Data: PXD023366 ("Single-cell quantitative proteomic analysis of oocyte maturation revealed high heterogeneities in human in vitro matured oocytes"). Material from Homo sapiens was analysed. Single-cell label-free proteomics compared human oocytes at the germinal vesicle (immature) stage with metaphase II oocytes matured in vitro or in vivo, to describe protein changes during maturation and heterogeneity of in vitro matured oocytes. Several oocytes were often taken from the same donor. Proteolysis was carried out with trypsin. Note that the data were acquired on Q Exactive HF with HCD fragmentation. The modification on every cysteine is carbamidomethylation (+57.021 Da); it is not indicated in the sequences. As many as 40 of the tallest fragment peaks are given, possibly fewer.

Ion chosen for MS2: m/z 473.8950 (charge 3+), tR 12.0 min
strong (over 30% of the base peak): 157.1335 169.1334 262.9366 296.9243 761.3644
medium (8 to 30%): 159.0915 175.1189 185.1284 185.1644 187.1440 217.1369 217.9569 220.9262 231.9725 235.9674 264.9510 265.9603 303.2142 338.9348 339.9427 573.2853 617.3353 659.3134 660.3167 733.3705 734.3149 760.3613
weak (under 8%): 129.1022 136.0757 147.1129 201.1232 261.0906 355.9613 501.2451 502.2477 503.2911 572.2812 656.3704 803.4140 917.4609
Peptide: LMEENWNAEKR
How sure: 90%
Not ruled out: none
Modified residues: none | Theoretical neutral mass: 1418.6612 Da | Cleavages seen: 6 of 10 | Protein: Zona pellucida sperm-binding protein 3 (ZP3, P21754) | Precursor neutral mass: 1418.663 Da | Order not fixed by the main ion series: L1-E4, A8-E9
Interpreted peaks: 175.1189 y1; 217.1369 a2; 617.3353 y5; 303.2142 y2; 159.0915 immonium W; 803.4140 y6; 917.4609 y7; 503.2911 y4